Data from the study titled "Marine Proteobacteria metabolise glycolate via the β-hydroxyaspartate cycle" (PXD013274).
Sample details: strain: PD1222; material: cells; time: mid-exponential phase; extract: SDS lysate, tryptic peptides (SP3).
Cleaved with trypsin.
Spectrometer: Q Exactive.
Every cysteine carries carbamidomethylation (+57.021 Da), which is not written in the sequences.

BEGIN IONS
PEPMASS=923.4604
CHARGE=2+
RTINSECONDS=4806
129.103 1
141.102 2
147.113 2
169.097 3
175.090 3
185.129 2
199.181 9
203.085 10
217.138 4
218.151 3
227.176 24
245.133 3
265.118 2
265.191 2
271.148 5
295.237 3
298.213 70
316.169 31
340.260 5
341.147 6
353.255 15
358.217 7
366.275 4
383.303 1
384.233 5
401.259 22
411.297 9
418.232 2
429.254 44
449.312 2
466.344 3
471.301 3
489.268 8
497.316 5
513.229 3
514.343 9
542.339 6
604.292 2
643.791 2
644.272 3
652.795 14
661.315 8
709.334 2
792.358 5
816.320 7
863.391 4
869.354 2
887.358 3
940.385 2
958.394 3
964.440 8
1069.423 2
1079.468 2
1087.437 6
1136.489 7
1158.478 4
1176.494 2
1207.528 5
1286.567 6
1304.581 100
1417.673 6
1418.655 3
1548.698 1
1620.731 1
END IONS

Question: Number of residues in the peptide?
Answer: Peptide length = 19 residues.

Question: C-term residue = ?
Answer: Lysine, written K.

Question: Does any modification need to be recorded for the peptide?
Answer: No, none to report.

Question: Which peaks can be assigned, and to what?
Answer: 147.113 -> y1, 218.151 -> y2, 418.232 -> y4, 489.268 -> y5, 604.292 -> y6, 661.315 -> y7, 792.358 -> y8, 863.391 -> y9, 964.440 -> y10, 1079.468 -> y11, 1136.489 -> y12, 1207.528 -> y13, 1304.581 -> y14, 652.795 -> y14(2+), 1417.673 -> y15, 709.334 -> y15(2+), 1548.698 -> y16, 227.176 -> b2, 298.213 -> b3, 429.254 -> b4, 542.339 -> b5, 129.103 -> y1-18, 1286.567 -> y14-18, 643.791 -> y14-18(2+), 199.181 -> a2, 401.259 -> a4, 514.343 -> a5, 141.102 -> internal-PA-28, 169.097 -> internal-PA, 175.090 -> internal-AM-28, 185.129 -> internal-LA, 203.085 -> internal-AM, 217.138 -> internal-MI-28, 245.133 -> internal-MI, 316.169 -> internal-LAM, 341.147 -> internal-PAGD, 513.229 -> internal-PAGDTA

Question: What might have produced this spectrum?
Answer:
1. LLAMIPAGDTAMGDAAEAK | 99%